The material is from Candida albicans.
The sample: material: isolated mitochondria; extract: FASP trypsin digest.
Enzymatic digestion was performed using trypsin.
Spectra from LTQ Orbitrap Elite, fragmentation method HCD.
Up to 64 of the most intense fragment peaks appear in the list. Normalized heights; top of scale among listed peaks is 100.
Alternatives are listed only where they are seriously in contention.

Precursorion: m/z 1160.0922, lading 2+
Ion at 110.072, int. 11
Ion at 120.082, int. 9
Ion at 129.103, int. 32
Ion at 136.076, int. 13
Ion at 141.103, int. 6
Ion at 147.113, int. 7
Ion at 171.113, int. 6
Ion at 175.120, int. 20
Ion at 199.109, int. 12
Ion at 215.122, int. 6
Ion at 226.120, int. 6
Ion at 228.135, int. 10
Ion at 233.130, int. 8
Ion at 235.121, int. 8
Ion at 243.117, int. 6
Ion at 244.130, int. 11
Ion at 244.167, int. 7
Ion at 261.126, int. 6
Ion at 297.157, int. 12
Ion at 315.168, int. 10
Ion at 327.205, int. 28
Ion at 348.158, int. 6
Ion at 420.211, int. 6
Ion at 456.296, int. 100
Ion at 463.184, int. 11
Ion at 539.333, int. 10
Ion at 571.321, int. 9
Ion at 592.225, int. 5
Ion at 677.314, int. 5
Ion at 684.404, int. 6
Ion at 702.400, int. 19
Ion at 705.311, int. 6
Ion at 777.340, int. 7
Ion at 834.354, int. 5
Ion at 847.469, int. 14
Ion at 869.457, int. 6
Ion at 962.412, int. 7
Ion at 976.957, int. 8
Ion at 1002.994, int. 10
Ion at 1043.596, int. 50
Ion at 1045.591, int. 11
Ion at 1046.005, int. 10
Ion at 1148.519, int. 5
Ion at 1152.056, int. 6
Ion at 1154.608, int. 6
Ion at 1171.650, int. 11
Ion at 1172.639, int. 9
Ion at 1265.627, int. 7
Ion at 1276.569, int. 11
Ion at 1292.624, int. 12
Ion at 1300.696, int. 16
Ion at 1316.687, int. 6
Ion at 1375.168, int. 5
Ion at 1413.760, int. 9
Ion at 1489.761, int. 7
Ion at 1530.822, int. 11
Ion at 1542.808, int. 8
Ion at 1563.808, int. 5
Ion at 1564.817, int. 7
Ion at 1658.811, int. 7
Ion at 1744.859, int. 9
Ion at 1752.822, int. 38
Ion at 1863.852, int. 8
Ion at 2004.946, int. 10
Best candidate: DKAPYSDELEQPVYLDPLAR
Assignment confidence: fairly confident
Mods: none
Elemental formula: C104H159N25O35
Monoisotopic mass: 2318.1430 Da
Precursor mass error: +11.6 ppm
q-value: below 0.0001
Neutral mass: 2318.170 Da
Ions assigned:
Ion at 110.072, int. 11 unknown
Ion at 120.082, int. 9 unknown
Ion at 129.103, int. 32 unknown
Ion at 136.076, int. 13 imm Y
Ion at 141.103, int. 6 unknown
Ion at 147.113, int. 7 unknown
Ion at 171.113, int. 6 unknown
Ion at 175.120, int. 20 y1
Ion at 199.109, int. 12 unknown
Ion at 215.122, int. 6 unknown
Ion at 226.120, int. 6 b2-H2O
Ion at 228.135, int. 10 unknown
Ion at 233.130, int. 8 int. PY-CO
Ion at 235.121, int. 8 unknown
Ion at 243.117, int. 6 unknown
Ion at 244.130, int. 11 b2
Ion at 244.167, int. 7 unknown
Ion at 261.126, int. 6 int. PY
Ion at 297.157, int. 12 b3-H2O
Ion at 315.168, int. 10 b3
Ion at 327.205, int. 28 unknown
Ion at 348.158, int. 6 int. PYS
Ion at 420.211, int. 6 unknown
Ion at 456.296, int. 100 y4
Ion at 463.184, int. 11 int. PYSD
Ion at 539.333, int. 10 unknown
Ion at 571.321, int. 9 y5
Ion at 592.225, int. 5 int. PYSDE
Ion at 677.314, int. 5 unknown
Ion at 684.404, int. 6 y6
Ion at 702.400, int. 19 unknown
Ion at 705.311, int. 6 int. PYSDEL
Ion at 777.340, int. 7 b7
Ion at 834.354, int. 5 unknown
Ion at 847.469, int. 14 y7
Ion at 869.457, int. 6 unknown
Ion at 962.412, int. 7 unknown
Ion at 976.957, int. 8 unknown
Ion at 1002.994, int. 10 y17^2
Ion at 1043.596, int. 50 y9
Ion at 1045.591, int. 11 unknown
Ion at 1046.005, int. 10 unknown
Ion at 1148.519, int. 5 b10
Ion at 1152.056, int. 6 unknown
Ion at 1154.608, int. 6 y10-NH3
Ion at 1171.650, int. 11 y10
Ion at 1172.639, int. 9 unknown
Ion at 1265.627, int. 7 unknown
Ion at 1276.569, int. 11 b11
Ion at 1292.624, int. 12 unknown
Ion at 1300.696, int. 16 y11
Ion at 1316.687, int. 6 unknown
Ion at 1375.168, int. 5 unknown
Ion at 1413.760, int. 9 y12
Ion at 1489.761, int. 7 unknown
Ion at 1530.822, int. 11 unknown
Ion at 1542.808, int. 8 y13
Ion at 1563.808, int. 5 unknown
Ion at 1564.817, int. 7 unknown
Ion at 1658.811, int. 7 unknown
Ion at 1744.859, int. 9 y15
Ion at 1752.822, int. 38 unknown
Ion at 1863.852, int. 8 b16
Ion at 2004.946, int. 10 unknown